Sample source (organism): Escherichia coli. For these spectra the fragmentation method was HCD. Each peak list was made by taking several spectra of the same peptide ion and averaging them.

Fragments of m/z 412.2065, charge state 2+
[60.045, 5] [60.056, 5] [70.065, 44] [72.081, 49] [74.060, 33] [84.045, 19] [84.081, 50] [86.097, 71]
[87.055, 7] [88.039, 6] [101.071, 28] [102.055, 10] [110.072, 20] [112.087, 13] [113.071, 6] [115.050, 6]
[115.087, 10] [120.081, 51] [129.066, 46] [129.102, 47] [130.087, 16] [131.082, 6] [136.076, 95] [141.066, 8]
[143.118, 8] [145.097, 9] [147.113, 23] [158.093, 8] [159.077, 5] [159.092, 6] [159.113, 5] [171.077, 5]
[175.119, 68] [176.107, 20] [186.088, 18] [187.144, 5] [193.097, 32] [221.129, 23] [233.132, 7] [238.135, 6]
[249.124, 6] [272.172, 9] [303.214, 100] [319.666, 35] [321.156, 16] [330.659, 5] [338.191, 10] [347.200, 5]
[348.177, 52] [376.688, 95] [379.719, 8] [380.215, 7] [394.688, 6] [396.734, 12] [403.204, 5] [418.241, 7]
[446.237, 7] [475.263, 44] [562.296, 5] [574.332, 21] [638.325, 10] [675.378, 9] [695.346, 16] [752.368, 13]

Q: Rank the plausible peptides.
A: {"AGGYGDKR": "confident, 99%"}

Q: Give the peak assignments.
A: K-NH3 immonium at 84.081, internal-GG-CO at 87.055, D immonium at 88.039, a2 at 101.071, R-NH3 immonium at 112.087, internal-GG at 115.050, b2 at 129.066, Y immonium at 136.076, a3 at 158.093, y1 at 175.119, b3 at 186.088, y4 2+ at 238.135, y2 at 303.214, y5 2+ at 319.666, y6 2+ at 348.177, y7 2+ at 376.688, p-H2O 2+ at 403.204, y3 at 418.241, y4 at 475.263, y5 at 638.325, y6 at 695.346, y7 at 752.368

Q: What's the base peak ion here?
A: m/z 303.214 is identified as y2, representing the last 2 residues (KR), charge 1+.

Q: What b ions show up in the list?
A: b2 and b3.

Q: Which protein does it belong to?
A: Transcriptional regulatory protein RcsB (rcsB, P0DMC7), residues 143 to 150.

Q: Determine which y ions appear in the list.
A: y1, y2, y3, y4, y5, y6 and y7.